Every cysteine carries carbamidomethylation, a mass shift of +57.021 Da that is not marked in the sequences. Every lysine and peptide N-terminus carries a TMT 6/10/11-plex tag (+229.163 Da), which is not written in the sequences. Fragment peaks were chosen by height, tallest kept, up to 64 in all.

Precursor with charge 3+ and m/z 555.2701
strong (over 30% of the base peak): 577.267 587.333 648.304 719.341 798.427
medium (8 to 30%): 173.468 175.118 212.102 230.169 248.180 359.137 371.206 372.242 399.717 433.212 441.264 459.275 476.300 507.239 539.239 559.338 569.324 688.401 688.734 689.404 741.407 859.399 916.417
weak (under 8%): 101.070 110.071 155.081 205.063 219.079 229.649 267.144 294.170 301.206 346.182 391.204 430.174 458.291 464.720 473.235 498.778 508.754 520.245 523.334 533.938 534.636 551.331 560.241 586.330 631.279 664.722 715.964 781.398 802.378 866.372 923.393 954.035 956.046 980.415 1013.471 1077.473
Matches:
- AASQPGGM(+15.99)AAGSSGNR	99%
Mods: oxidation on M8
Monoisotopic mass: 1662.7947 Da
Protein: ER membrane protein SH3 (CTHT_0067020, G0SGN8)
Protein positions: 132-147
Order not fixed by the main ion series: G14-N15
Marked peaks: 101.070 Q immonium, 155.081 internal-PG, 175.118 y1, 205.063 internal-GM(+15.99), 212.102 internal-PGG, 219.079 internal-M(+15.99)A, 230.169 whole tag, 301.206 b1, 346.182 y3, 359.137 internal-PGGM(+15.99), 372.242 b2, 430.174 internal-PGGM(+15.99)A, 433.212 y4, 441.264 b3-18, 459.275 b3, 507.239 y12-64^2+, 520.245 y5, 533.938 p-64^3+, 539.239 y12^2+, 559.338 a4, 560.241 y6-17, 569.324 b4-18, 577.267 y6, 587.333 b4, 631.279 y7-17, 648.304 y7, 719.341 y8, 741.407 b6, 781.398 b7-17, 798.427 b7, 802.378 y9-64, 859.399 y10-64, 866.372 y9, 916.417 y11-64, 923.393 y10, 980.415 y11, 1013.471 y12-64, 1077.473 y12

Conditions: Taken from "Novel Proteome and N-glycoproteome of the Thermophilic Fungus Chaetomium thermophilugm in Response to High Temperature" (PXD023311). The sample under study is from Thermochaetoides thermophila. Conditions of this sample: strain: CGMCC 3.17990; material: mycelium; medium: CCM medium; time: 3 days growth; temperature: 30, 50 and 55 °C mixed in one TMT set; fraction: 7. Proteolysis was carried out with trypsin. Run on Q Exactive Plus, fragmented with HCD.